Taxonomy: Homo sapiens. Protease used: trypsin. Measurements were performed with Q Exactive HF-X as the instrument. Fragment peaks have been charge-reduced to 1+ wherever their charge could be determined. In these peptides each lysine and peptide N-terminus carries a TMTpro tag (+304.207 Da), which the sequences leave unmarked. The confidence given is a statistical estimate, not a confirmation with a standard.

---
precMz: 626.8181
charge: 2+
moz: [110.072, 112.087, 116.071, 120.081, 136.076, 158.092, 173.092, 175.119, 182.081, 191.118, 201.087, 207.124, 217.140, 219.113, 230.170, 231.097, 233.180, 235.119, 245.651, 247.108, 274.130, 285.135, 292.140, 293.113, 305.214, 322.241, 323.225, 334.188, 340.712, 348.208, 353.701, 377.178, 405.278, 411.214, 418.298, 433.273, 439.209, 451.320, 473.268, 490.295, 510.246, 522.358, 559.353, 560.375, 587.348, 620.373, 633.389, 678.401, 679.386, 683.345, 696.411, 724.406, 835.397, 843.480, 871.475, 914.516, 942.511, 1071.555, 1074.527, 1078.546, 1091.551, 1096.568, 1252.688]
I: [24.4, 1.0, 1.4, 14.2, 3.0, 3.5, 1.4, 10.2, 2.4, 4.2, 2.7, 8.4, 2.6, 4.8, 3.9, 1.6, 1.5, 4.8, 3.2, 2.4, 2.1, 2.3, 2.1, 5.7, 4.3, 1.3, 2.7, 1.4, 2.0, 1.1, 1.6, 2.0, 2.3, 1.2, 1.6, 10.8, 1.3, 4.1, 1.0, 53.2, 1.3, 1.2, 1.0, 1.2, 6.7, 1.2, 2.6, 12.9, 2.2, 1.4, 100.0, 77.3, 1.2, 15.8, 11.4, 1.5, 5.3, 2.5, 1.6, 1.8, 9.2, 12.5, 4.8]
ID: QGPHFAEY
Est. probability: 0.99
Modifications: only the fixed ones | Precursor mass error: +0.6 ppm | Backbone bonds with an ion: 7 of 7 | Protein match: Myomesin-2 (MYOM2, P54296) | Specificity: one end was not made by the enzyme | Residues the ladder does not order: none
Peak annotations: 696.41 is a4; 724.41 is b4; 490.30 is b2; 110.07 is immonium H; 843.48 is a5; 120.08 is immonium F; 871.48 is b5; 433.27 is b1; 207.12 is int(PH-CO); 587.35 is b3; 293.11 is y2-H2O; 942.51 is b6; 219.11 is int(FA); 235.12 is int(PH); 305.21 is cleaved tag; 191.12 is int(FA-CO); 136.08 is immonium Y; 201.09 is int(AE); 1071.56 is b7; 182.08 is y1; 285.14 is int(HF); 405.28 is a1; 292.14 is int(GPH); 353.70 is b4-H2O 2+; 914.52 is a6; 173.09 is int(AE-CO); 439.21 is int(GPHF); 473.27 is b2-NH3; 559.35 is a3